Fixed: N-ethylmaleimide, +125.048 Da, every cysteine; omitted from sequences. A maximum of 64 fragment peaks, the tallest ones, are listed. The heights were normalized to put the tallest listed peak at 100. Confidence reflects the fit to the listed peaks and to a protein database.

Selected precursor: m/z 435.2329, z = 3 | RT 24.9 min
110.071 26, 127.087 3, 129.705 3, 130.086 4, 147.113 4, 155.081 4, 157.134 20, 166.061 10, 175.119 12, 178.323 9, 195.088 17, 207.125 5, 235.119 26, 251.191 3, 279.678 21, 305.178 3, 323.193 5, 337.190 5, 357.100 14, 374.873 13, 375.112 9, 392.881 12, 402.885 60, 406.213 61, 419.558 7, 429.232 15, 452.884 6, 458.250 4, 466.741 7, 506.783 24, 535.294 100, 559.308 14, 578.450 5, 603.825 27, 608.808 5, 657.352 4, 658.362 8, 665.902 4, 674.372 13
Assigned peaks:
- 175.119: y1 +R
- 279.678: y4^2 +NLR
- 337.190: y5^2 +D
- 458.250: y7^2 +LE
- 506.783: y8^2 +P
- 535.294: y9^2 +G
- 603.825: y10^2 +H
- 402.885: y10^3
- 235.119: b2 +PH
- 207.125: a2
- 429.232: precursor-H2O^3
- 127.087: GP-CO internal
- 155.081: GP internal
- 195.088: HG internal
- 110.071: imm. H
Sequence: PHGPLEDNLRR
Certainty: secure
Mods: none
Formula: C55H90N20O17
Precursor mass error: -1.8 ppm
Explained intensity: 59%
Backbone bonds with an ion: 7 of 10
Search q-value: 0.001
Measured neutral mass: 1302.677 Da

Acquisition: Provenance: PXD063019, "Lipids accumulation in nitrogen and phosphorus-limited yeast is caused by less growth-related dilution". Species in the dataset: Yarrowia lipolytica and Rhodotorula toruloides. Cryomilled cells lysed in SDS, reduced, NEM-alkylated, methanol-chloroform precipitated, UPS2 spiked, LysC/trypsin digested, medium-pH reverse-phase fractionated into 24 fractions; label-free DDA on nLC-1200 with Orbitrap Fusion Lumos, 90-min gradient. Experimental condition: strain: IFO0880; material: cells; method: label-free data-dependent acquisition, Orbitrap Fusion Lumos. The sample was digested using trypsin. Precursors were fragmented using HCD.